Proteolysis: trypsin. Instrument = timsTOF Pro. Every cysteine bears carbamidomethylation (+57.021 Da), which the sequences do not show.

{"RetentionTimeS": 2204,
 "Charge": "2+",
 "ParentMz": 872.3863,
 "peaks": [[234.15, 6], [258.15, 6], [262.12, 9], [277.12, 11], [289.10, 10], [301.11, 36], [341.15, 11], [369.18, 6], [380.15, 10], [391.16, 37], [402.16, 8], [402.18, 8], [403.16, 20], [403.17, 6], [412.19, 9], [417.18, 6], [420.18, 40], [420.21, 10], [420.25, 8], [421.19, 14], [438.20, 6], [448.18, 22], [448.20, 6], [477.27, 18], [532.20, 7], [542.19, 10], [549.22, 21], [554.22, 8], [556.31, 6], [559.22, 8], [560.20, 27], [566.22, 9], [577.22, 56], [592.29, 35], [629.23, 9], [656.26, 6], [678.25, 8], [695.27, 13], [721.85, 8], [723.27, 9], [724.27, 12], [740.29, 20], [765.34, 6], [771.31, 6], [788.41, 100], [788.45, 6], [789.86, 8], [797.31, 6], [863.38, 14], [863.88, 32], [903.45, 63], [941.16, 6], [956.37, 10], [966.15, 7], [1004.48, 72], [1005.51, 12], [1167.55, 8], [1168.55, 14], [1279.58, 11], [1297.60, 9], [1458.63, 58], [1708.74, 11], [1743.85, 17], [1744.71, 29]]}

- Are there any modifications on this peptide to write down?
  Modifications to report: none.

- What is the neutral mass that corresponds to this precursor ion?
  Neutral mass: 1742.758 Da; formula: (m/z − 1.00728) × 2.

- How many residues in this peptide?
  Length: 16 residues.

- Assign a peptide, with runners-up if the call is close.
  ADNFEYTDPVDGSVSK (0.99)

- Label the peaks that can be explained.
  234.15: y2 | 420.25: y4 | 477.27: y5 | 592.29: y6 | 788.41: y8 | 903.45: y9 | 1004.48: y10 | 1167.55: y11 | 301.11: b3 | 448.18: b4 | 577.22: b5 | 740.29: b6 | 956.37: b8 | 1279.58: y12-NH3 | 559.22: b5-H2O | 560.20: b5-NH3 | 723.27: b6-NH3 | 863.38: precursor-H2O²⁺ | 863.88: precursor-NH3²⁺ | 277.12: int FE | 380.15: int YTD | 391.16: int NFE

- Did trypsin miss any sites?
  No, none.

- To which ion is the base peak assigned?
  The identity of the m/z 788.41 peak is y8: the last 8 residues (PVDGSVSK), charge 1+.

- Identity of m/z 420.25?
  m/z 420.25 represents y4, namely the last 4 residues (SVSK), charge 1+.